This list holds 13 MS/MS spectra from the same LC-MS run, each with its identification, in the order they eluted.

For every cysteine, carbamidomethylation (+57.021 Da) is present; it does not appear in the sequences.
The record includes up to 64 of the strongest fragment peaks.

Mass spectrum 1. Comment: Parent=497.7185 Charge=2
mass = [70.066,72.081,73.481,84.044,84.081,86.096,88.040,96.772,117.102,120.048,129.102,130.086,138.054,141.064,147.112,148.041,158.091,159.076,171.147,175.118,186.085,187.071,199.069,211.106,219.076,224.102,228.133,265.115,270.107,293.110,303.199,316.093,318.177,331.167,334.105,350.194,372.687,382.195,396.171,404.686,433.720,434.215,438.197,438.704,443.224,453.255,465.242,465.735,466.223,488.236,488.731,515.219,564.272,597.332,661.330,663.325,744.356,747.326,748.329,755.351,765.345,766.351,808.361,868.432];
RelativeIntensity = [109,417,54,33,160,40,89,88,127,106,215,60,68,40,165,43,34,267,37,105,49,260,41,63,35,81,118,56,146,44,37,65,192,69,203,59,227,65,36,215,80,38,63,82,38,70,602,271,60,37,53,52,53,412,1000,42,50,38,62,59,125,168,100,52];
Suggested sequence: DAM[Oxidation]PNM[Oxidation]GVK
Certainty: 0.99
Modified residues: oxidation on M3 and oxidation on M6
Chemical formula: C39H67N11O15S2
Error: -3.5 ppm
Explained intensity: 54%
Observed mass: 993.422 Da
Peaks accounted for: 70.066 imm(P) | 72.081 imm(V) | 84.081 imm(K-NH3) | 88.040 a1 | 129.102 y1-H2O | 130.086 y1-NH3 | 147.112 y1 | 159.076 a2 | 187.071 b2 | 270.107 b3-CH4SO | 303.199 y3 | 316.093 b3-H2O | 331.167 y6^2 | 334.105 b3 | 372.687 y7-CH4SO^2 | 396.171 y7-NH3^2 | 404.686 y7^2 | 564.272 y5 | 597.332 y6-CH4SO | 661.330 y6 | 808.361 y7

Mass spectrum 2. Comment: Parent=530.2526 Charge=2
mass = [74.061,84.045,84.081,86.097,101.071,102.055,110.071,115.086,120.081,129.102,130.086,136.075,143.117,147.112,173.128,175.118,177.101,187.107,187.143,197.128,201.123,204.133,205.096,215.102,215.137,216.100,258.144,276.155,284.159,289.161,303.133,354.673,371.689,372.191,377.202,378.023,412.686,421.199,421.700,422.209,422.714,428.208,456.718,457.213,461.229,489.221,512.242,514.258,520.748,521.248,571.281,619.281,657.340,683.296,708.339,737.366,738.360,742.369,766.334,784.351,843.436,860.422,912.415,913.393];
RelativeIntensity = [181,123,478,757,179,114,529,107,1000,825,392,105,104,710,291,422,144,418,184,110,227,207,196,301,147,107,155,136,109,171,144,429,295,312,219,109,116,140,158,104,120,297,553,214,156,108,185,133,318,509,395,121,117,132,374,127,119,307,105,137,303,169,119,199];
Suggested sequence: FGFHGHTEK
Certainty: 0.99
Modified residues: none
Chemical formula: C49H66N14O13
Error: -2.6 ppm
Explained intensity: 54%
Observed mass: 1058.491 Da
Peaks accounted for: 74.061 imm(T) | 84.045 imm(E-H2O) | 84.081 imm(K-NH3) | 102.055 imm(E) | 110.071 imm(H) | 120.081 imm(F) | 129.102 y1-H2O | 130.086 y1-NH3 | 147.112 y1 | 177.101 a2 | 205.096 b2 | 258.144 y2-H2O | 276.155 y2 | 354.673 y6^2 | 377.202 y3 | 428.208 y7^2 | 456.718 y8^2 | 461.229 a4 | 489.221 b4 | 514.258 y4 | 521.248 p-H2O^2 | 571.281 y5 | 683.296 b6 | 708.339 y6 | 766.334 b7-H2O | 784.351 b7 | 913.393 b8

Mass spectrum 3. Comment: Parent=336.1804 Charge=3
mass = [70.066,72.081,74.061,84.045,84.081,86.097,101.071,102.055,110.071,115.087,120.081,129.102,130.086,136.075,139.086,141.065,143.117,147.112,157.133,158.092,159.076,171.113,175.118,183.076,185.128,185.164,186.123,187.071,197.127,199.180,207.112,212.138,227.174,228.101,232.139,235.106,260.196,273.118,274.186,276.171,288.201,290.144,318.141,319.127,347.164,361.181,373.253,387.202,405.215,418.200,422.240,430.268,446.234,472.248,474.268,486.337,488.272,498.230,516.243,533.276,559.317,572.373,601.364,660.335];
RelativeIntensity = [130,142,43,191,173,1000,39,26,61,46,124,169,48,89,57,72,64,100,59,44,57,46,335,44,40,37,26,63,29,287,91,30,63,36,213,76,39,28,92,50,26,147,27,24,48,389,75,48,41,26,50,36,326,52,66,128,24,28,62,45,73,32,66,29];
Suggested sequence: TTRSSAAANK
Certainty: 0.90
Modified residues: none
Chemical formula: C39H71N15O16
Error: -0.9 ppm
Explained intensity: 17%
Observed mass: 1005.519 Da
Peaks accounted for: 74.061 y1^2 | 84.081 imm(K-NH3) | 129.102 y1-H2O | 130.086 y1-NH3 | 147.112 y1 | 446.234 b4 | 474.268 y5 | 516.243 b5-NH3 | 533.276 b5

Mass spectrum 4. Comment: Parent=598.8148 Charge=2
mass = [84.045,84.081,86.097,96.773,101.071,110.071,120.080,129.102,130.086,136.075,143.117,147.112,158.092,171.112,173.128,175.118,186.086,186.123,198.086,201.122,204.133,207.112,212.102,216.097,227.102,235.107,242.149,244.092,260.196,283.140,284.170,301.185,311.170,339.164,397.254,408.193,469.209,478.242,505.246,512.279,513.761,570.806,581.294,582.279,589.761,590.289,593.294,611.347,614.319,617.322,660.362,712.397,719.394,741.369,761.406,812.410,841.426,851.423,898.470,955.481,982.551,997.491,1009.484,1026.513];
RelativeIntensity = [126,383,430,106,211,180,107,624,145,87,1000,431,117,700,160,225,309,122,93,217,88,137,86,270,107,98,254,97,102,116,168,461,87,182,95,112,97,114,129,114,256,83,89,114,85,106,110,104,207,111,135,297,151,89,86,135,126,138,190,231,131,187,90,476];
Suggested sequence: AVANETVDIHK
Certainty: 0.99
Modified residues: none
Chemical formula: C51H85N15O18
Error: -3.9 ppm
Explained intensity: 62%
Observed mass: 1195.615 Da
Peaks accounted for: 84.045 imm(E-H2O) | 84.081 imm(K-NH3) | 86.097 imm(L/I) | 110.071 imm(H) | 129.102 y1-H2O | 130.086 y1-NH3 | 143.117 a2 | 147.112 y1 | 158.092 internal AN-CO | 171.112 b2 | 173.128 internal TV-CO | 186.086 internal AN | 201.122 internal TV | 216.097 internal NE-CO | 242.149 b3 | 244.092 internal NE | 284.170 y2 | 339.164 b4-NH3 | 397.254 y3 | 478.242 y8^2 | 505.246 y9-NH3^2 | 512.279 y4 | 513.761 y9^2 | 611.347 y5 | 712.397 y6 | 955.481 y8 | 1009.484 y9-NH3 | 1026.513 y9

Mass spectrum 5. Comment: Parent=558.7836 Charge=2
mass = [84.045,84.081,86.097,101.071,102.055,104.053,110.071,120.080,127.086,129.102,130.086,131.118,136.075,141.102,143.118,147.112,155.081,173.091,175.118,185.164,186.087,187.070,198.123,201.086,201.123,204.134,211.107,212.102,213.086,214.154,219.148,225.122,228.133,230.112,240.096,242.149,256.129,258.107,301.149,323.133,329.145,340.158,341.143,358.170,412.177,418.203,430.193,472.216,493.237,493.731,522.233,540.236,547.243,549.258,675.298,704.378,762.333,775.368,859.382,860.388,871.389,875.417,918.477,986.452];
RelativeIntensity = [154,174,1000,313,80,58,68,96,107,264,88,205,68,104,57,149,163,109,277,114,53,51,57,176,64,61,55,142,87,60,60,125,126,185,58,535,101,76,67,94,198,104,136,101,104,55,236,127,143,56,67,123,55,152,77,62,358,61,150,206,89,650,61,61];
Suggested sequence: IQLSQEQDR
Certainty: 0.99
Modified residues: none
Chemical formula: C45H77N15O18
Error: -4.0 ppm
Explained intensity: 45%
Observed mass: 1115.553 Da
Peaks accounted for: 84.045 imm(E-H2O) | 86.097 imm(L/I) | 101.071 imm(Q) | 102.055 imm(E) | 175.118 y1 | 214.154 a2 | 225.122 b2-NH3 | 242.149 b2 | 329.145 y5-H2O^2 | 418.203 y3 | 493.237 y8-H2O^2 | 493.731 y8-NH3^2 | 547.243 y4 | 675.298 y5 | 762.333 y6 | 875.417 y7 | 986.452 y8-NH3

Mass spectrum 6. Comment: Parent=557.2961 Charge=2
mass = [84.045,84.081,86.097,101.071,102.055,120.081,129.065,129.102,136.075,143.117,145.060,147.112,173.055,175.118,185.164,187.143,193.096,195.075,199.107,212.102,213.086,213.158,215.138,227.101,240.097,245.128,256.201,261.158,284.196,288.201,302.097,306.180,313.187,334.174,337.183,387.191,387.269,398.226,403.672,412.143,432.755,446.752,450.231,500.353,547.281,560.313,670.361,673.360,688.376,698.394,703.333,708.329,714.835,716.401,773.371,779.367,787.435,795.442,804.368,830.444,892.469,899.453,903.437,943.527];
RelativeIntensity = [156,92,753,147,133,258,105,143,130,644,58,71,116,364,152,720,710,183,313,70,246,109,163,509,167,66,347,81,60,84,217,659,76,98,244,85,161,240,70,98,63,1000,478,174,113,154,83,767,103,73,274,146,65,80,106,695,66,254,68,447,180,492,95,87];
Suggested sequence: TIPEPNSSLR
Certainty: 0.90
Modified residues: none
Chemical formula: C47H80N14O17
Error: -4.4 ppm
Explained intensity: 29%
Observed mass: 1112.578 Da
Peaks accounted for: 84.045 imm(E-H2O) | 86.097 imm(L/I) | 102.055 imm(E) | 175.118 y1 | 187.143 a2 | 215.138 b2 | 284.196 a3 | 288.201 y2 | 337.183 y6^2 | 450.231 y8^2 | 673.360 y6 | 899.453 y8

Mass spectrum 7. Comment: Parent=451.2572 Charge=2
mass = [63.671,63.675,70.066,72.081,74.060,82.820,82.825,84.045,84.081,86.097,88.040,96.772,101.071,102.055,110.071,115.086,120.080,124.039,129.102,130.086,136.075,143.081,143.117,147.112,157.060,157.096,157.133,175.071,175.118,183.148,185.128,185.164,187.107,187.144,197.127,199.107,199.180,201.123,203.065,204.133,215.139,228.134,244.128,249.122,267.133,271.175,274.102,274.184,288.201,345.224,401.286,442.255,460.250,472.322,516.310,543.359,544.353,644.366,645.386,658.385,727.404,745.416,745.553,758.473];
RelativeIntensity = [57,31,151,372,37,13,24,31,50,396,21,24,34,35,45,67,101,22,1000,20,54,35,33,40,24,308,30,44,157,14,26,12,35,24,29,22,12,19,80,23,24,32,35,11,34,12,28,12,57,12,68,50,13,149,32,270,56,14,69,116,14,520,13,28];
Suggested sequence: GVSDAALLR
Certainty: 0.99
Modified residues: none
Chemical formula: C38H68N12O13
Error: -3.4 ppm
Explained intensity: 74%
Observed mass: 900.500 Da
Peaks accounted for: 72.081 imm(V) | 86.097 imm(L/I) | 88.040 imm(D) | 115.086 internal AA-CO | 129.102 a2 | 143.081 internal AA | 157.096 b2 | 157.133 internal AL-CO | 175.071 internal SD-CO | 175.118 y1 | 185.128 internal AL | 187.107 internal VS | 203.065 internal SD | 244.128 b3 | 271.175 y2-NH3 | 274.102 internal SDA | 288.201 y2 | 401.286 y3 | 442.255 p-H2O^2 | 472.322 y4 | 543.359 y5 | 658.385 y6 | 745.416 y7

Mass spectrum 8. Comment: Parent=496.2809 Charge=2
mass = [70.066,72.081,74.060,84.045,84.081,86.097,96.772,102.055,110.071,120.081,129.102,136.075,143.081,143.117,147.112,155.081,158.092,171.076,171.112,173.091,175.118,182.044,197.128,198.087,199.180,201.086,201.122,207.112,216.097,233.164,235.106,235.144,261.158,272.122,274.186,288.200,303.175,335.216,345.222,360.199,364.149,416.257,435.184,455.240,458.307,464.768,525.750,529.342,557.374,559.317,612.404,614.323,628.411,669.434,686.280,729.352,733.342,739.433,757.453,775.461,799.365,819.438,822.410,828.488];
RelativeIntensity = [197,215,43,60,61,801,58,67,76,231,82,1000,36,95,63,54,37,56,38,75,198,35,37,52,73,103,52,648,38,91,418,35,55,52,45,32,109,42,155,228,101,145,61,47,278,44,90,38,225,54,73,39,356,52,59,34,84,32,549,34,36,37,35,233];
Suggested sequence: YAEAVLAVR
Certainty: 0.99
Modified residues: none
Chemical formula: C45H74N12O13
Error: -2.6 ppm
Explained intensity: 68%
Observed mass: 990.547 Da
Peaks accounted for: 72.081 imm(V) | 84.045 imm(E-H2O) | 86.097 imm(L/I) | 102.055 imm(E) | 136.075 imm(Y) | 143.117 internal AV-CO | 158.092 y1-NH3 | 171.112 internal AV | 173.091 internal AE-CO | 175.118 y1 | 201.086 internal AE | 207.112 a2 | 235.106 b2 | 272.122 internal AEA | 274.186 y2 | 345.222 y3 | 364.149 b3 | 435.184 b4 | 458.307 y4 | 557.374 y5 | 628.411 y6 | 757.453 y7 | 828.488 y8

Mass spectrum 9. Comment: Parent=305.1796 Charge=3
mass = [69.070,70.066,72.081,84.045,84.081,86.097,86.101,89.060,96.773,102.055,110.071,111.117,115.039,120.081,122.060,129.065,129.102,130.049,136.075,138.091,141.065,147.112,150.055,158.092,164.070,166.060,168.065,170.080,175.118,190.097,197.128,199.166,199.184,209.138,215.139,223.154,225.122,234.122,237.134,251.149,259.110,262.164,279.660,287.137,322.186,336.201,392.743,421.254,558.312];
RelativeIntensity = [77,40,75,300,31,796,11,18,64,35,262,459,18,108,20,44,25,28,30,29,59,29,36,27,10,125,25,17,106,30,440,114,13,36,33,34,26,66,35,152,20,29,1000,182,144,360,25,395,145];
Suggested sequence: ELIHVFR
Certainty: 0.99
Modified residues: none
Chemical formula: C43H68N12O10
Error: -1.3 ppm
Explained intensity: 67%
Observed mass: 912.517 Da
Peaks accounted for: 72.081 imm(V) | 84.045 imm(E-H2O) | 86.097 imm(L/I) | 102.055 a1 | 110.071 imm(H) | 120.081 imm(F) | 158.092 y1-NH3 | 175.118 y1 | 209.138 internal HV-CO | 215.139 a2 | 223.154 internal IH-CO | 225.122 b2-H2O | 237.134 internal HV | 251.149 internal IH | 262.164 y6^3 | 279.660 y4^2 | 322.186 y2 | 336.201 y5^2 | 392.743 y6^2 | 421.254 y3 | 558.312 y4

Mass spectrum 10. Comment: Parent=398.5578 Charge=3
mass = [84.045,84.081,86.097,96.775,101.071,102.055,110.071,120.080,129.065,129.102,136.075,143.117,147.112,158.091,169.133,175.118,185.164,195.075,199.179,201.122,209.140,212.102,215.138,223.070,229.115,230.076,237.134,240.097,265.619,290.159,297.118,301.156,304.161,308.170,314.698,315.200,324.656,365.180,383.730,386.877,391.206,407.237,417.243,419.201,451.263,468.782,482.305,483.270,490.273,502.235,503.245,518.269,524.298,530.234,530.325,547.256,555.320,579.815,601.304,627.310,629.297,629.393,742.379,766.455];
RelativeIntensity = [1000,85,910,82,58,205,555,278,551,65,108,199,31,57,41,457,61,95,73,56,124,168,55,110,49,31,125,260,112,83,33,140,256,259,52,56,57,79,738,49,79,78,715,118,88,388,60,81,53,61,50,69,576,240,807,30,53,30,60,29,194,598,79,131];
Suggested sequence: EQGIHVLLER
Certainty: 0.99
Modified residues: none
Chemical formula: C52H88N16O16
Error: -4.1 ppm
Explained intensity: 68%
Observed mass: 1192.652 Da
Peaks accounted for: 84.045 imm(E-H2O) | 86.097 imm(L/I) | 101.071 imm(Q) | 102.055 a1 | 110.071 imm(H) | 158.091 y1-NH3 | 175.118 y1 | 209.140 internal HV-CO | 237.134 internal HV | 240.097 b2-H2O | 297.118 b3-H2O | 304.161 y2 | 308.170 internal GIH | 315.200 y5^2 | 383.730 y6^2 | 407.237 internal GIHV | 417.243 y3 | 468.782 y8^2 | 524.298 y9-NH3^2 | 530.325 y4 | 547.256 b5-H2O | 629.393 y5 | 766.455 y6

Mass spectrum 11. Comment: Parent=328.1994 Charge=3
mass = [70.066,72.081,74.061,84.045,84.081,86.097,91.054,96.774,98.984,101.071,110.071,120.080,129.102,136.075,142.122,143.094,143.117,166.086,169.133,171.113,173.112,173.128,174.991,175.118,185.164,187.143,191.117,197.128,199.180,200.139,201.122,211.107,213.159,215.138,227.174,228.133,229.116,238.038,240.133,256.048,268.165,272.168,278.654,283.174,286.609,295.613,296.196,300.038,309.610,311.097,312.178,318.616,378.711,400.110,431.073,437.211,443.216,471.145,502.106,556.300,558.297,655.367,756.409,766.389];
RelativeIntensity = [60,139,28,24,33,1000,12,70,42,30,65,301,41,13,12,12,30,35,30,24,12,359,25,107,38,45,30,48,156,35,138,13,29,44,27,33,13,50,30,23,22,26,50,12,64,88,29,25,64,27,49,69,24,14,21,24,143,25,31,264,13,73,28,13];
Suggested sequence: LLTVLMHR
Certainty: 0.99
Modified residues: none
Chemical formula: C44H79N13O10S
Error: -3.0 ppm
Explained intensity: 64%
Observed mass: 981.576 Da
Peaks accounted for: 72.081 imm(V) | 74.061 imm(T) | 86.097 imm(L/I) | 110.071 imm(H) | 173.128 internal TV-CO | 175.118 y1 | 185.164 internal VL-CO | 187.143 internal LT-CO | 197.128 internal LT-H2O | 199.180 a2 | 201.122 internal TV | 213.159 internal VL | 215.138 internal LT | 227.174 b2 | 278.654 y4^2 | 312.178 y2 | 378.711 y6^2 | 443.216 y3 | 556.300 y4 | 655.367 y5 | 756.409 y6

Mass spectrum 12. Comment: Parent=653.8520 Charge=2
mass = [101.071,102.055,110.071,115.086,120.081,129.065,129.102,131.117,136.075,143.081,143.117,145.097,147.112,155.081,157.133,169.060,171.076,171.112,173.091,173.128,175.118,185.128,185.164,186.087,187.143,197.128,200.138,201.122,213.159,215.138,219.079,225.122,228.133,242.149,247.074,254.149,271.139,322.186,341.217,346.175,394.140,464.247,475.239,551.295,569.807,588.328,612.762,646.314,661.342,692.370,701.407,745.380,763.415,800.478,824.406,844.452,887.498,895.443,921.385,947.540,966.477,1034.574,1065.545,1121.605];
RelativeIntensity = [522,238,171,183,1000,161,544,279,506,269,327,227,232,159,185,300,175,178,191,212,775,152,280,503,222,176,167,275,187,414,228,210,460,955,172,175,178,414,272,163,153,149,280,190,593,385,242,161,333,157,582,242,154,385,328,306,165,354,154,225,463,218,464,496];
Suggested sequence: GQSSFVILYHR
Certainty: 0.90
Modified residues: none
Chemical formula: C60H91N17O16
Error: +5.0 ppm
Explained intensity: 32%
Observed mass: 1305.689 Da
Peaks accounted for: 101.071 imm(Q) | 110.071 imm(H) | 120.081 imm(F) | 136.075 imm(Y) | 169.060 b2-NH3 | 175.118 y1 | 186.087 b2 | 475.239 y3 | 588.328 y4 | 701.407 y5 | 800.478 y6 | 947.540 y7 | 1034.574 y8 | 1121.605 y9
Another precursor seems to contribute: LQVAAYGAMQVR, charge 2, m/z 653.85; its peaks: 242.149 b2 | 341.217 b3 | 661.342 y6 | 824.406 y7 | 895.443 y8 | 966.477 y9 | 1065.545 y10

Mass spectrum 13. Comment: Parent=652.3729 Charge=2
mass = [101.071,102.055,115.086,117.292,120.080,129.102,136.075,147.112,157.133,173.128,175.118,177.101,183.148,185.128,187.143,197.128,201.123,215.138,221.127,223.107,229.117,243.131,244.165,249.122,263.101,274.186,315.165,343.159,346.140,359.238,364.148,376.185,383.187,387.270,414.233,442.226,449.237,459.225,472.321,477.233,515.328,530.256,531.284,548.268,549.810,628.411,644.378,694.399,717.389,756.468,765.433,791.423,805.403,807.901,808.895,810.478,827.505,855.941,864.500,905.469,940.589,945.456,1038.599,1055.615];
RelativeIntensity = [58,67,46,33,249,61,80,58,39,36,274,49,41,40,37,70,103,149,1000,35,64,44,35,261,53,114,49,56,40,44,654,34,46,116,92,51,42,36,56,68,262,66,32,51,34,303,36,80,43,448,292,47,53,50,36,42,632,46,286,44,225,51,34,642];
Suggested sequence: TFDLAQLQLVR
Certainty: 0.99
Modified residues: none
Chemical formula: C59H98N16O17
Error: +1.3 ppm
Explained intensity: 71%
Observed mass: 1302.731 Da
Peaks accounted for: 101.071 imm(Q) | 120.080 imm(F) | 157.133 internal LA-CO | 175.118 y1 | 185.128 internal LA | 201.123 internal DL-CO | 221.127 a2 | 229.117 internal DL | 249.122 b2 | 263.101 internal FD | 274.186 y2 | 346.140 b3-H2O | 364.148 b3 | 376.185 internal FDL | 387.270 y3 | 449.237 a4 | 459.225 b4-H2O | 477.233 b4 | 515.328 y4 | 530.256 b5-H2O | 548.268 b5 | 628.411 y5 | 756.468 y6 | 810.478 y7-NH3 | 827.505 y7 | 940.589 y8 | 1055.615 y9

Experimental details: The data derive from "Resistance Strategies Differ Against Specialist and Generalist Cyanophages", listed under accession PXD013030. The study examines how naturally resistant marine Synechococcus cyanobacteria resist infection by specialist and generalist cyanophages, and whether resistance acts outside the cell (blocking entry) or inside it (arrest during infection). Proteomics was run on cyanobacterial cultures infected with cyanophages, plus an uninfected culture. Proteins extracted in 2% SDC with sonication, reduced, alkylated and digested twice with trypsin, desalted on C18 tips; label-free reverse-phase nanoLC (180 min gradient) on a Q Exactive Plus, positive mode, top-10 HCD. Enzymatic digestion was performed using trypsin. Fragmentation | HCD.